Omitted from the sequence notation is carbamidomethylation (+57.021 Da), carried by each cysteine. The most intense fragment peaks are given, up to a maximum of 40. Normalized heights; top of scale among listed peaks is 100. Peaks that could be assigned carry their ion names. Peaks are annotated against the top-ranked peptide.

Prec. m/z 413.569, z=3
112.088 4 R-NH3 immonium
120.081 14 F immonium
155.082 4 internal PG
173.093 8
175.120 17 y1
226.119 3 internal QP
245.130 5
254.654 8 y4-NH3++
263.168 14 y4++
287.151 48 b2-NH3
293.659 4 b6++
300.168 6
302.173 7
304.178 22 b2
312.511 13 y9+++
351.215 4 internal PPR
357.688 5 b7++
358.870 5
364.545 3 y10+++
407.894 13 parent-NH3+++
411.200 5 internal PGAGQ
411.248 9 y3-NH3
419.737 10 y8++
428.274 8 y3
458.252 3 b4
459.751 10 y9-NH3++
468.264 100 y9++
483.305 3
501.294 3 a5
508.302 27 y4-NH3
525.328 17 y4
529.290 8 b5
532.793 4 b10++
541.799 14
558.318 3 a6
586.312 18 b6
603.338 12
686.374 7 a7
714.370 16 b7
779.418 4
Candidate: FRPGAGQPPRR (near certain, 99%)
Mods: none | Theoretical neutral mass: 1237.6792 Da | Intensity explained: 87% | Species: Homo sapiens | Measured neutral mass: 1237.685 Da

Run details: The sample originates from Homo sapiens. Spectra were acquired by HCD fragmentation.